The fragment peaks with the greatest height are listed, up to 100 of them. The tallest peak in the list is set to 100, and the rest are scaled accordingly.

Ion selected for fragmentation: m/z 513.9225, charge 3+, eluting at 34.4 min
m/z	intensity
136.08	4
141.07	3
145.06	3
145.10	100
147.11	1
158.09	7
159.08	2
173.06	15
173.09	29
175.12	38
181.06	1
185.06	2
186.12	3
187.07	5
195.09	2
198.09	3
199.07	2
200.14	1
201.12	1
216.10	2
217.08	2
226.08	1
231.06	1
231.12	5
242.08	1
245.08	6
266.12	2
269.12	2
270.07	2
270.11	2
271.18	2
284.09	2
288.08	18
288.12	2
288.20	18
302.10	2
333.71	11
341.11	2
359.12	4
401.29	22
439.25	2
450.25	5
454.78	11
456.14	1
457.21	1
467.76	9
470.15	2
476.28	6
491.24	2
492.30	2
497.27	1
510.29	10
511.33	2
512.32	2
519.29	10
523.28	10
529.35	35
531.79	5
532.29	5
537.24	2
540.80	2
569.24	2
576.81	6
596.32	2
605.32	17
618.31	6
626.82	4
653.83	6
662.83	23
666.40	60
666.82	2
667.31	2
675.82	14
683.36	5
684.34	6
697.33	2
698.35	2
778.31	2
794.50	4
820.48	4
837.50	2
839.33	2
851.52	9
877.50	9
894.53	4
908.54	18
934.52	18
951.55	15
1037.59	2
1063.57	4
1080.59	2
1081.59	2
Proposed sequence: [Carbamyl]-TADGDEGGKHQLIR, 0.85
Modifications: carbamylation on the N-terminus | Monoisotopic mass: 1538.7437 Da | Cleavages seen: 13 of 13 | Neutral mass: 1538.746 Da | Stretches of unproven order: none
Annotated peaks: 145.06 -> b1, 158.09 -> y1-NH3, 159.08 -> internal AD-CO, 173.06 -> internal DG, 175.12 -> y1, 186.12 -> internal GK, 187.07 -> internal AD, 198.09 -> b2-H2O, 216.10 -> b2, 217.08 -> internal DE-CO, 245.08 -> internal DE, 266.12 -> internal HQ, 271.18 -> y2-NH3, 284.09 -> internal GDE-H2O, 288.08 -> internal DGD, 288.20 -> y2, 302.10 -> internal GDE, 333.71 -> y5²⁺, 359.12 -> internal ADGD, 401.29 -> y3, 454.78 -> y8²⁺, 492.30 -> internal HQLI, 510.29 -> y9-H2O²⁺, 511.33 -> y4-H2O, 512.32 -> y4-NH3, 519.29 -> y9²⁺, 529.35 -> y4, 576.81 -> y10²⁺, 596.32 -> y11-H2O²⁺, 605.32 -> y11²⁺, 653.83 -> y12-H2O²⁺, 662.83 -> y12²⁺, 666.40 -> y5, 698.35 -> y13²⁺, 794.50 -> y6, 851.52 -> y7, 908.54 -> y8, 1037.59 -> y9

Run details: Derived from Cajanus cajan. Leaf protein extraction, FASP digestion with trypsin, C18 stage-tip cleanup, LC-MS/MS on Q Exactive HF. Sample details: material: leaf. The proteins underwent trypsin digestion. Data acquired on Q Exactive HF.